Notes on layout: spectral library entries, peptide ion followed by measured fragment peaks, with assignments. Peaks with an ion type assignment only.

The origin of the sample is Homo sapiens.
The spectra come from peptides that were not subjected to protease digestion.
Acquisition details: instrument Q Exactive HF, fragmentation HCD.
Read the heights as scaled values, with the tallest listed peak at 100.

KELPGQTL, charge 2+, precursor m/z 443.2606
'70.066': 100 "imm(P)";
'74.061': 34 "imm(T)";
'84.046': 20 "imm(E-H2O)";
'84.082': 88 "imm(K-NH3)";
'86.098': 96 "imm(L/I)";
'101.072': 16 "imm(Q)";
'101.109': 8 "a1";
'102.056': 9 "imm(E)";
'132.103': 39 "y1";
'215.141': 8 "y2-H2O";
'233.152': 32 "y2";
'240.136': 13 "b2-H2O";
'258.147': 5 "b2";
'283.143': 25 "internal PGQ";
'353.221': 10 "b3-H2O";
'371.232': 24 "b3";
'384.191': 8 "internal PGQT";
'497.278': 9 "y5-H2O";
'515.286': 6 "y5";
'525.307': 9 "b5";
'653.365': 14 "b6"
ID confidence: 99%